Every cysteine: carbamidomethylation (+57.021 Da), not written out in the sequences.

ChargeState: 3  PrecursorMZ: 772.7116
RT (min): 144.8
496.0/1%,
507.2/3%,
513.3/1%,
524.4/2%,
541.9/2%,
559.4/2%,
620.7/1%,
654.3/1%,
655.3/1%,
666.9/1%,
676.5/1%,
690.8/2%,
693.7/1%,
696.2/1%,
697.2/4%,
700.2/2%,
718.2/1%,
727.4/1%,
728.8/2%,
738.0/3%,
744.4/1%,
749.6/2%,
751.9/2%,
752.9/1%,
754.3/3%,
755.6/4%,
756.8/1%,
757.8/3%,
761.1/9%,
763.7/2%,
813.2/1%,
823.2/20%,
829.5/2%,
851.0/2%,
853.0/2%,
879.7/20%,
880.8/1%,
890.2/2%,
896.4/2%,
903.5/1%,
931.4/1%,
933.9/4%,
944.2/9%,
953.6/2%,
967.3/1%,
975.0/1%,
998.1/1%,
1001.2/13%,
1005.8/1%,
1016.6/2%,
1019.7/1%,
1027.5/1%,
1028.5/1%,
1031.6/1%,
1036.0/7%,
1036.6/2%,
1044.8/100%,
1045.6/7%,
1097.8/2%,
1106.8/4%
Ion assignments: 507.2 is y8²⁺; 559.4 is b5; 749.6 is y12²⁺; 823.2 is y13²⁺; 879.7 is y14²⁺; 944.2 is y15²⁺; 1001.2 is y16²⁺; 1044.8 is y17²⁺
Putative IDs: {"DISNEIFEELLAEHWFGTR[Label:13C(6)15N(4)]": "99%"}
Mods: a heavy SILAC label on R19
Matched intensity: 61%
Source protein: Diadenylate cyclase (dacA, A0A0H3K9U9)
Residues: 244-262
Organism: Staphylococcus aureus
Measured neutral mass: 2315.113 Da
Order not fixed by the main ion series: D1-I2, E8-L11, A12-R19

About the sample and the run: Taxon: Staphylococcus aureus subsp. aureus str. Newman. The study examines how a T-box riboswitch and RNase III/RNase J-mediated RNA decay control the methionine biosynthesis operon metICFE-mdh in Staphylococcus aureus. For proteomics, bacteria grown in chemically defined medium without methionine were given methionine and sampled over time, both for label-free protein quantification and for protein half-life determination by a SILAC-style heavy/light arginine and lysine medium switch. Proteolytic enzyme: trypsin. Fragmented using CID. Low-resolution MS/MS; allow 0.5 m/z on fragment masses.